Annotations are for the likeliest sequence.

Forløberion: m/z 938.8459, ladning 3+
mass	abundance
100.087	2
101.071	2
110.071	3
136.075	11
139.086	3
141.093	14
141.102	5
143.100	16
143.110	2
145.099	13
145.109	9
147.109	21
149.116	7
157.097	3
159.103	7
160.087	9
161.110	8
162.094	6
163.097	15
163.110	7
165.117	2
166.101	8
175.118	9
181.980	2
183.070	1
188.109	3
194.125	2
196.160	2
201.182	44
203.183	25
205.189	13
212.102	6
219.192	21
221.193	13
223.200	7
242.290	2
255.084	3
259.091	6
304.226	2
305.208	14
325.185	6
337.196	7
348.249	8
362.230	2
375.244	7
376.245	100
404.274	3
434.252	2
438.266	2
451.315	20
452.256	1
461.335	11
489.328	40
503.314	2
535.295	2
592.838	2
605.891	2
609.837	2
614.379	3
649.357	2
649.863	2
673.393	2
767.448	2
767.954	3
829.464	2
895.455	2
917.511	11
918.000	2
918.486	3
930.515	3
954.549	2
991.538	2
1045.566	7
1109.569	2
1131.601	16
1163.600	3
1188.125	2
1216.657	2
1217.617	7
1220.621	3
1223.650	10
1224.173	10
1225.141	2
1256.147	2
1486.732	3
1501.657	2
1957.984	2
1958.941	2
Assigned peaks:
| m/z | ion |
|---|---|
| 451.32 | y1 +K(+304.21) |
| 614.38 | y2 +Y |
| 829.46 | y5 +SGA |
| 930.52 | y6 +T |
| 1217.62 | y9 +GTE |
| 1486.73 | y12 +PGD |
| 895.46 | y14²⁺ +M(+15.99)R |
| 1163.60 | y19²⁺ |
| 376.25 | b1 +(+304.21)-A |
| 489.33 | b2 +I |
| 1131.60 | y19-CH4SO²⁺ |
| 348.25 | a1 |
| 461.34 | a2 |
| 917.51 | parent-CH4SO³⁺ |
| 325.19 | internal IPN |
| 438.27 | internal IPNL |
| 136.08 | immonium Y |
| 305.21 | intact tag |
Proposed sequence: (+304.21)-AIPNLLVM(+15.99)RPGDGTETSGAYK(+304.21) (90%)
Modifications: an iTRAQ 8-plex tag on the N-terminus, oxidation on M8 and an iTRAQ 8-plex tag on K21
Formula: C109[13C]14H204N32[15N]2O38S
Monoisotopic mass: 2813.5207 Da
Mass error: -1.7 ppm
Explained intensity: 38%
Backbone bonds with an ion: 9 of 20
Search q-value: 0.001
Protein: Transketolase (MAE_14970, B0JUD1)
Position in protein: 490-510
Taxon: Microcystis aeruginosa
Observed mass: 2813.516 Da
Stretches of unproven order: P3-V7, M8-R9, P10-D12, G13-E15, S17-A19

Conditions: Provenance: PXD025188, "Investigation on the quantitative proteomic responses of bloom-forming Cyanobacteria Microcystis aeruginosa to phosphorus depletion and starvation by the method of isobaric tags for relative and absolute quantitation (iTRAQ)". The sample originates from Microcystis aeruginosa. Cleavage enzyme: trypsin. The instrument was Q Exactive HF, and the fragmentation method was HCD.